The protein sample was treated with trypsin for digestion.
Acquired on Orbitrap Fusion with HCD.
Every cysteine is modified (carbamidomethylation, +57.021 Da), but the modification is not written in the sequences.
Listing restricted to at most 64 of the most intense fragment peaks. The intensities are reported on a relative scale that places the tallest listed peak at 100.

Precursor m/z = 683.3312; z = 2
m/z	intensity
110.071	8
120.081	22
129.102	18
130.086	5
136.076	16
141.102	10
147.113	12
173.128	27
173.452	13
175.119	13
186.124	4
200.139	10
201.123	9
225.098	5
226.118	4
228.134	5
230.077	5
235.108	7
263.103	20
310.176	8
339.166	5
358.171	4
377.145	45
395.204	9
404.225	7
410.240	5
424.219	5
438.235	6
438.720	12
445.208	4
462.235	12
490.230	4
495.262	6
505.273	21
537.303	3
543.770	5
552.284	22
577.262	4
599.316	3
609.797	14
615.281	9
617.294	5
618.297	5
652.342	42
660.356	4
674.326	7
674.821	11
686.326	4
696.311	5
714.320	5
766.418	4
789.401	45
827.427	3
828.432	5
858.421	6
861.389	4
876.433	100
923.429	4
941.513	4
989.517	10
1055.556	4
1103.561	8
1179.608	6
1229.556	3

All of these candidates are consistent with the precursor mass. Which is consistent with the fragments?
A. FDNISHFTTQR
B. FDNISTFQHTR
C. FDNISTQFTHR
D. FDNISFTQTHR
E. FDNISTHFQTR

A
b and y ions that find a matching peak: 19 for A, 14 for B, 14 for C, 14 for D and 15 for E.

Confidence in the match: 99%
Annotation:
110.07	imm H
120.08	imm F
173.13	internal IS-CO
175.12	y1
200.14	internal NI-CO
201.12	internal IS
225.10	internal SH
228.13	internal NI
230.08	internal DN
235.11	a2
263.10	b2
377.15	b3
395.20	y6++
404.23	y3
438.72	y7++
462.24	a4
490.23	b4
495.26	y8++
505.27	y4
543.77	y9-NH3++
552.28	y9++
577.26	b5
609.80	y10++
652.34	y5
674.33	p-H2O++
674.82	p-NH3++
686.33	a6
696.31	b6-H2O
714.32	b6
789.40	y6
858.42	y7-H2O
861.39	b7
876.43	y7
989.52	y8
1103.56	y9